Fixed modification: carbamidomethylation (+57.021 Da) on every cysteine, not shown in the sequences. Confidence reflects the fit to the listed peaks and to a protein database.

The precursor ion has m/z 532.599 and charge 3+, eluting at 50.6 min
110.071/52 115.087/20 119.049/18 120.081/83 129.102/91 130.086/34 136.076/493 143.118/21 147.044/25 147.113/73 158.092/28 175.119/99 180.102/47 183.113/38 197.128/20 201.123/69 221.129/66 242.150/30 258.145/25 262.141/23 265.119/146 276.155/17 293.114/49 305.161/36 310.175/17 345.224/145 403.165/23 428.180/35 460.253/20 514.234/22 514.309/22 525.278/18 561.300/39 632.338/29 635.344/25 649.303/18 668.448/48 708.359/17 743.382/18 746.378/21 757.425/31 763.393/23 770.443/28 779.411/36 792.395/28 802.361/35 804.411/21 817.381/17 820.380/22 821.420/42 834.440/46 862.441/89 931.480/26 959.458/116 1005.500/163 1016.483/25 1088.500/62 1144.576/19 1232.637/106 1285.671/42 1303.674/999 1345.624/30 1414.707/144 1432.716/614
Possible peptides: {"YEAARPEFATDGIR": "confident"}
Elemental formula: C70H106N20O23
Monoisotopic mass: 1594.7740 Da
Share of listed intensity explained: 67%
Order not shown by the fragments: A4-R5, P6-E7, G12-I13
Fragment assignments:
- y12, 1303.674
- y13, 1432.716
- imm(Y), 136.076
- y9, 1005.500
- a2, 265.119
- y3, 345.224
- y13-H2O, 1414.707
- y11, 1232.637
- y1, 175.119
- imm(F), 120.081
- b2, 293.114
- y12-H2O, 1285.671
- y5, 561.300
- y7, 779.411
- y6, 632.338
- y1-NH3, 158.092
- y4, 460.253
- y10-NH3, 1144.576
- b7, 817.381

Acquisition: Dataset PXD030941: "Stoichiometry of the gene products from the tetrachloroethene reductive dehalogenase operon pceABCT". Proteolysis: trypsin. Instrument for these spectra: Orbitrap Exploris 480.